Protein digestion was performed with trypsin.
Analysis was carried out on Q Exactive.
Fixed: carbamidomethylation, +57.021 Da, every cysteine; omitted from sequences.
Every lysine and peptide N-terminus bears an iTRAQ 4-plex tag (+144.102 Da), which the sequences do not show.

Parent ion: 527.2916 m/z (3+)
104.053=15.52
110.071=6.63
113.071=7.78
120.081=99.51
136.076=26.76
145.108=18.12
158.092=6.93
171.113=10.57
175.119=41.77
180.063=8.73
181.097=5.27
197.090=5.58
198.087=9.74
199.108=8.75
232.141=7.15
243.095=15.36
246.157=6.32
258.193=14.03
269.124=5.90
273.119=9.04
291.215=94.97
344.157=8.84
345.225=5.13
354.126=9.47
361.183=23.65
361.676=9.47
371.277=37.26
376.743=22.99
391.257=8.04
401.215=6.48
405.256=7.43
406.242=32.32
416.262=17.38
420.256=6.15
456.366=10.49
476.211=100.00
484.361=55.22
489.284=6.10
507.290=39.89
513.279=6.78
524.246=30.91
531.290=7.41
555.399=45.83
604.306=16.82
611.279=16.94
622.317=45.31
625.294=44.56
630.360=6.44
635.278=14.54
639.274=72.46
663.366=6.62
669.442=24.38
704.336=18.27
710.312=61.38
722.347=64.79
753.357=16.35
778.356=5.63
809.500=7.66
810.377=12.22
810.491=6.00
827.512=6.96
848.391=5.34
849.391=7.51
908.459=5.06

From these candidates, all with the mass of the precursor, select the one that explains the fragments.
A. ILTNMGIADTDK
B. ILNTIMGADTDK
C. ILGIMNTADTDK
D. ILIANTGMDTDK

Selected: D, ILIANTGMDTDK. Per candidate, the matched b and y ions number 6 for A, 6 for B, 7 for C and 12 for D.

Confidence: secure, 99%
What each peak is: 291.215: y1; 484.361: b3; 555.399: b4; 622.317: y4; 507.290: y3; 371.277: b2; 406.242: y2; 669.442: b5; 145.108: intact tag; 604.306: y4-18; 753.357: y5; 104.053: Imm-M; 258.193: b1; 810.377: y6; 456.366: a3; 273.119: internal NTG; 344.157: internal ANTG; 809.500: b7-18; 827.512: b7; 489.284: y3-18; 810.491: b7-17